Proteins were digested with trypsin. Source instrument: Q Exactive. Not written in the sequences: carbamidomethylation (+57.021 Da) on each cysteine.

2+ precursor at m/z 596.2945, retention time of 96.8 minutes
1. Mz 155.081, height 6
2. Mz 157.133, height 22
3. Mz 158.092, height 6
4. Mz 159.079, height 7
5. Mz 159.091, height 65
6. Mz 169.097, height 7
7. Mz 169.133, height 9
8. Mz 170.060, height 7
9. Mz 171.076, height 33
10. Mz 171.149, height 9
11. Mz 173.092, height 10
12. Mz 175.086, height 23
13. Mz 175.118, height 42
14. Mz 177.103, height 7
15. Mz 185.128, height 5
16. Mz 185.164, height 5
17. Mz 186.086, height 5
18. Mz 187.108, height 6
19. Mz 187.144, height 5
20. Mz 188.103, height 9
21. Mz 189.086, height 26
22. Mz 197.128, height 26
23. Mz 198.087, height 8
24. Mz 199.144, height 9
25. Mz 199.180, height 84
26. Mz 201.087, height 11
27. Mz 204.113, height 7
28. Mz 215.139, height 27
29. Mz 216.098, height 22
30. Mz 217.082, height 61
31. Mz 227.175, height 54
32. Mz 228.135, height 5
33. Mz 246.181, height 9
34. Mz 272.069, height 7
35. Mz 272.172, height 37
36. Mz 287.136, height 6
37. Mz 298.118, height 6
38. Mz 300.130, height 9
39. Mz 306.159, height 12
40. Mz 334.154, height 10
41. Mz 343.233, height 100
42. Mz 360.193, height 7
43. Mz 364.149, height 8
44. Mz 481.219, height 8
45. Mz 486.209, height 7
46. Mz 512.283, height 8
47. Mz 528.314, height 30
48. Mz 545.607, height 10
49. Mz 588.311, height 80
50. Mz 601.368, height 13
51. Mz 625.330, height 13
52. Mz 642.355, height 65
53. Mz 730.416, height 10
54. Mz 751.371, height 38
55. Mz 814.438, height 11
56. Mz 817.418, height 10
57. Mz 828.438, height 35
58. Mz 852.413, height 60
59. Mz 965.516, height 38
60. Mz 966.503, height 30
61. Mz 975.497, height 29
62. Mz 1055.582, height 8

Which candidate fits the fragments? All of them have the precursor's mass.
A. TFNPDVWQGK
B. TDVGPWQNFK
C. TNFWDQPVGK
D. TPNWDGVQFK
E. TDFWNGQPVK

Selected: E, TDFWNGQPVK. The b and y ion matches total 0 for A, 2 for B, 2 for C, 0 for D and 8 for E.

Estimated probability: 99%
Matched peaks: 159.091: immonium W, 189.086: a(2), 217.082: b(2), 246.181: y(2), 300.130: internal NGQ, 343.233: y(3), 364.149: b(3), 486.209: internal WNGQ, 528.314: y(5), 625.330: y(6)-17, 642.355: y(6), 828.438: y(7), 975.497: y(8)